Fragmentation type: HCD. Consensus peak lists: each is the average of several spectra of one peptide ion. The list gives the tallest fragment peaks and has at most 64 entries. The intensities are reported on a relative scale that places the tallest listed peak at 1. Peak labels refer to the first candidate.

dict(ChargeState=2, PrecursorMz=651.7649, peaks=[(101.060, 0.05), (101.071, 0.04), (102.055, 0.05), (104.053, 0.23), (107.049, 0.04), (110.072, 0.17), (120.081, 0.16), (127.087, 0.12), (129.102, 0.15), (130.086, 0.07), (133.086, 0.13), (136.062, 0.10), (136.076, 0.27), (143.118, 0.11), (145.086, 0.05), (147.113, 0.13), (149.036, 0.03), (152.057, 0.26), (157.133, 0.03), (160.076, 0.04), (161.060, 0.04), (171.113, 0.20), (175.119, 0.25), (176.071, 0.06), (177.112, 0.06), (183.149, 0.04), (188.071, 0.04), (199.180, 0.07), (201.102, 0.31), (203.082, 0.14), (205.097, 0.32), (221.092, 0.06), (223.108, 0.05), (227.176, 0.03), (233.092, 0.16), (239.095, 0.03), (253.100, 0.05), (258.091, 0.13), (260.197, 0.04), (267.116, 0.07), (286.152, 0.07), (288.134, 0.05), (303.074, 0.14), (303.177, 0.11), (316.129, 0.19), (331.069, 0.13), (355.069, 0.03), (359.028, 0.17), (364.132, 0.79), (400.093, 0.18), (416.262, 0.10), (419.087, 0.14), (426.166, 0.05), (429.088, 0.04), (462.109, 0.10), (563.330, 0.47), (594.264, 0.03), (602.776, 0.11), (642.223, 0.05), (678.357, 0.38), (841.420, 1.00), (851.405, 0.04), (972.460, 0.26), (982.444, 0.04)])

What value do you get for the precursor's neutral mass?
Using (m/z − 1.00728) × 2, the mass is 1301.515 Da.

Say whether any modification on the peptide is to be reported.
Yes. To report: phosphorylation on S1.

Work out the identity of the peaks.
101.071 -> imm. Q, 104.053 -> imm. M, 120.081 -> imm. F, 136.076 -> imm. Y, 175.119 -> y1, 233.092 -> b2-H3PO4, 286.152 -> y2-NH3, 303.074 -> a2, 303.177 -> y2, 331.069 -> b2, 364.132 -> b3-H3PO4, 416.262 -> y3, 426.166 -> YDF internal, 462.109 -> b3, 563.330 -> y4, 602.776 -> parent-H3PO4++, 642.223 -> b5-H3PO4, 678.357 -> y5, 841.420 -> y6, 972.460 -> y7

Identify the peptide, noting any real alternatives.
S(ph)YMYDFIQR
Conf.: near certain, 98%

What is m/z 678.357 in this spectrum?
It is y5 at m/z 678.357: the last 5 residues (DFIQR), charge 1+.

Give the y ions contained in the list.
y1, y2, y3, y4, y5, y6 and y7.

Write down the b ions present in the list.
b2 and b3.